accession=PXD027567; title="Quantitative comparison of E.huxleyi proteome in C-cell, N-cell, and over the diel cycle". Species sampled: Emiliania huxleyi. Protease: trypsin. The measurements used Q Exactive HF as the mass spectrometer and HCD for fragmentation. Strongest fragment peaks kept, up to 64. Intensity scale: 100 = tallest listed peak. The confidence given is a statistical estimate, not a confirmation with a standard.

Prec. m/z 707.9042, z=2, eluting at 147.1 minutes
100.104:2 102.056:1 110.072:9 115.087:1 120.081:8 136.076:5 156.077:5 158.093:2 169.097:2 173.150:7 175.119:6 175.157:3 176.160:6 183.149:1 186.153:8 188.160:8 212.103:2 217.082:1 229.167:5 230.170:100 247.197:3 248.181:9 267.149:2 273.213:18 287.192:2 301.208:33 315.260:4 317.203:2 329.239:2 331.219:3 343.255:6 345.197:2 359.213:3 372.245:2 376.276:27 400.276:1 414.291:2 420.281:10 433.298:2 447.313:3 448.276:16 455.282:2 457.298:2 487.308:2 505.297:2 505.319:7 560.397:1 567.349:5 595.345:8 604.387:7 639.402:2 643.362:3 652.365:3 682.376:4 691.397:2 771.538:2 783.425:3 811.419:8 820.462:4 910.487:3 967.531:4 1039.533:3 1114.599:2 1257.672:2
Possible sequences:
#1 [TMT6plex]-AFFSEVEK[TMT6plex], probability 99%
Mods: a TMT 6/10/11-plex tag on the N-terminus and a TMT 6/10/11-plex tag on K8; Formula: C61[13C]8H105N11[15N]2O18; Theoretical neutral mass: 1413.7910 Da; Precursor error: +2.0 ppm; Matched intensity: 67%; Stretches of unproven order: none
Labelled peaks: 230.170 = intact tag | 301.208 = b1 | 376.276 = y1 | 273.213 = a1 | 448.276 = b2 | 420.281 = a2 | 811.419 = b5 | 120.081 = imm(F) | 595.345 = b3 | 505.319 = y2 | 604.387 = y3 | 567.349 = a3 | 967.531 = y6 | 682.376 = b4 | 820.462 = y5 | 910.487 = b6 | 783.425 = a5 | 1039.533 = b7 | 1114.599 = y7 | 487.308 = y2-H2O | 102.056 = imm(E) | 217.082 = int SE